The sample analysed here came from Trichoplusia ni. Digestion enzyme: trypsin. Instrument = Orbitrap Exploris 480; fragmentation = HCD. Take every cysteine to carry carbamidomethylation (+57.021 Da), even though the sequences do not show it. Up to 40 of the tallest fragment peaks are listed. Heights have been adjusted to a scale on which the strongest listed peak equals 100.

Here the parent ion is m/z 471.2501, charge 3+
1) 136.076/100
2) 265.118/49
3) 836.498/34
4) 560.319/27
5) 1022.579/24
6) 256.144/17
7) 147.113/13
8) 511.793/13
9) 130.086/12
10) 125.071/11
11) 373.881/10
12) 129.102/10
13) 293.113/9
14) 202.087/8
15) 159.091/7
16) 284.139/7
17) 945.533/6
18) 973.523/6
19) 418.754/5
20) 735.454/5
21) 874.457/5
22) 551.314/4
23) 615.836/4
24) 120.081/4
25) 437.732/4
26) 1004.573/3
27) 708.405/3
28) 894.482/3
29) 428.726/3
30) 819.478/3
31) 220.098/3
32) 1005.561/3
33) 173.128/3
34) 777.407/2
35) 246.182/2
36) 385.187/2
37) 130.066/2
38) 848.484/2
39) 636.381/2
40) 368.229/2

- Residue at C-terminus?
  Lysine, written K.

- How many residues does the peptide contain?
  Its length is 11 residues.

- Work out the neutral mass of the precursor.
  Evaluating 3 × (m/z − 1.00728) gives 1410.728 Da.

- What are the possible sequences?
    YEPWTVRFSVK [0.99]

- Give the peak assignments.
    120.08 immonium F
  129.10 y(1)-H2O
  130.09 y(1)-NH3
  136.08 immonium Y
  147.11 y(1)
  159.09 immonium W
  246.18 y(2)
  256.14 internal PW-CO
  265.12 a(2)
  284.14 internal PW
  293.11 b(2)
  368.23 y(6)²⁺
  373.88 y(9)³⁺
  385.19 internal PWT
  418.75 y(7)²⁺
  511.79 y(8)²⁺
  551.31 y(9)-H2O²⁺
  560.32 y(9)²⁺
  615.84 y(10)-H2O²⁺
  636.38 y(5)
  735.45 y(6)
  819.48 y(7)-NH3
  836.50 y(7)
  1004.57 y(8)-H2O
  1005.56 y(8)-NH3
  1022.58 y(8)